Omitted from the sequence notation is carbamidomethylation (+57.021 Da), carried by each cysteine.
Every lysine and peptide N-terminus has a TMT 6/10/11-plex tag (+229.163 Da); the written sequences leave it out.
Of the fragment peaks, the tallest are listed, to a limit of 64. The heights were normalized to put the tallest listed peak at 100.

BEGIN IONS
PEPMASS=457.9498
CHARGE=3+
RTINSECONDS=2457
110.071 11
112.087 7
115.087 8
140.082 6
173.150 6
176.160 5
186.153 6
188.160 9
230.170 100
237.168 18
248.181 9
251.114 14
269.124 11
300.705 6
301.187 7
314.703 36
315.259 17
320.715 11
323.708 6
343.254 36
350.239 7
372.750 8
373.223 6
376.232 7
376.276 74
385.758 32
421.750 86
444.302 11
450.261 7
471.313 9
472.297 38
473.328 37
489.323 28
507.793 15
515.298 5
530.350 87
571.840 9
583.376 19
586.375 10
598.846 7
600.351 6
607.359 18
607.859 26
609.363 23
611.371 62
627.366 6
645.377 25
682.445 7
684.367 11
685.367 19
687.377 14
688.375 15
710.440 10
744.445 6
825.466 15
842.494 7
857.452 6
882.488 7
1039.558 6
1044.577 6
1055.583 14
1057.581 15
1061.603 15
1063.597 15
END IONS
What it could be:
- LERVDGPK, 0.99
Modifications: only the fixed ones; Chemical formula: C55[13C]8H108N14[15N]2O17; Share of listed intensity explained: 59%
Interpreted peaks: 112.087 (immonium R-NH3), 230.170 (tag ion), 237.168 (y2 2+), 314.703 (b3 2+), 315.259 (a1), 343.254 (b1), 376.276 (y1), 421.750 (b5 2+), 444.302 (a2), 450.261 (b6 2+), 472.297 (b2), 473.328 (y2), 515.298 (y7 2+), 530.350 (y3), 611.371 (b3-NH3), 627.366 (y4-H2O), 645.377 (y4), 710.440 (b4-NH3), 744.445 (y5), 825.466 (b5-NH3), 842.494 (b5), 882.488 (b6-NH3)

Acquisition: Sample organism: Mus musculus. Enzyme used for proteolysis: trypsin. Instrument: Orbitrap Eclipse, HCD.